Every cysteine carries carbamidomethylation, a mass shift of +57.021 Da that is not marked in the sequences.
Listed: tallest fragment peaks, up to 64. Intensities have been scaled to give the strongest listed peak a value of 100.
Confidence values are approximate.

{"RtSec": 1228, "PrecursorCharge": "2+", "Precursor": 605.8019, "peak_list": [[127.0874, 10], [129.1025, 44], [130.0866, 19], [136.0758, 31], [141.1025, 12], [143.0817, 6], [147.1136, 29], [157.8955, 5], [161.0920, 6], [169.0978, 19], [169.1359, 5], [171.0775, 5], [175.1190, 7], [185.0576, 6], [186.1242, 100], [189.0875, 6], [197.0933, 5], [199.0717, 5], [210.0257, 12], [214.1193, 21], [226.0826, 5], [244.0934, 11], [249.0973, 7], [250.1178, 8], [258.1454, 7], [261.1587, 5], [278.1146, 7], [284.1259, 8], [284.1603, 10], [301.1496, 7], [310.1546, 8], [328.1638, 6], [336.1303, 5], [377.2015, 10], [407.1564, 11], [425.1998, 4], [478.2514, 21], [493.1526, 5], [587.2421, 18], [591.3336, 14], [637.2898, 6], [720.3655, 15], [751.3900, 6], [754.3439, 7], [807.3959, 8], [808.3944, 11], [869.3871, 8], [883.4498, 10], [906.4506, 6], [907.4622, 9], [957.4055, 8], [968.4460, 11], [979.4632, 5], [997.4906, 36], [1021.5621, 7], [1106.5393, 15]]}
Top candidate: NVNYEITTEK [very high, 99%]
Elemental formula: C52H83N13O20 | Calculated mass: 1209.5877 Da | Precursor mass error: +1.3 ppm | Bonds covered: 7 of 9 | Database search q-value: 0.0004 | Measured neutral mass: 1209.589 Da
Fragment annotation: 186.1242 -> a2 | 129.1025 -> y1-H2O | 997.4906 -> y8 | 136.0758 -> Y immonium | 147.1136 -> y1 | 478.2514 -> y4 | 214.1193 -> b2 | 130.0866 -> y1-NH3 | 720.3655 -> y6 | 591.3336 -> y5 | 407.1564 -> internal NYE | 883.4498 -> y7 | 377.2015 -> y3 | 250.1178 -> internal NY-CO | 310.1546 -> b3-H2O | 258.1454 -> y2-H2O | 278.1146 -> internal NY | 328.1638 -> b3 | 979.4632 -> y8-H2O | 197.0933 -> b2-NH3

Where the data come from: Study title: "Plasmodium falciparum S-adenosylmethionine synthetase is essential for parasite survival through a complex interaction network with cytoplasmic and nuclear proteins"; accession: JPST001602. Conditions of this sample: organism: Plasmodium falciparum; strain: NF54; extract: streptavidin pull-down of biotinylated proteins; method: nanoLC-MS/MS Orbitrap Exploris 480 DDA positive mode. Digestion: trypsin. Precursor fragmentation: HCD.